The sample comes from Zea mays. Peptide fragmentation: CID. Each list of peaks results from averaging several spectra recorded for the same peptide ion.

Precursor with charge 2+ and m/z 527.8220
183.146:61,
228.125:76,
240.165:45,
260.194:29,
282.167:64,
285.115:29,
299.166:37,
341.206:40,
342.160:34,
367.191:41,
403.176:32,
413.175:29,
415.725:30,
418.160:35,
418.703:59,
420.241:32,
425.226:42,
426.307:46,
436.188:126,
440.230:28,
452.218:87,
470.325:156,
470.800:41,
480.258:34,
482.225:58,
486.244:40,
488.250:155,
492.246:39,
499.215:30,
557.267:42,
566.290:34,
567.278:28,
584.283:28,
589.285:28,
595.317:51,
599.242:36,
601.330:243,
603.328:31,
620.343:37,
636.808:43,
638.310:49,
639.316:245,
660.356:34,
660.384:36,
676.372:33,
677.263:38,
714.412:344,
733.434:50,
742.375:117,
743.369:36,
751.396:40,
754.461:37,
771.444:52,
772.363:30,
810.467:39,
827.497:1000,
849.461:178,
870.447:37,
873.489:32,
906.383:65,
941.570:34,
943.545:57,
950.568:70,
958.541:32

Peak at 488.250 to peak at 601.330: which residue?
Gap 113.080: leucine or isoleucine (L/I), residue mass 113.084.

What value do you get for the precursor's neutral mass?
Taking the proton mass 1.00728 off the m/z and then multiplying by 2 gives 1053.629 Da.

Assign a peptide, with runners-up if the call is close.
NILLLNQAR (confidence 99%)

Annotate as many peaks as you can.
mz,ion
827.497,y(7)
714.412,y(6)
601.330,y(5)
488.250,y(4)
341.206,b(3)
810.467,y(7)-NH3

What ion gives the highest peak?
m/z 827.497 is identified as y(7), representing the last 7 residues (LLLNQAR), charge 1+.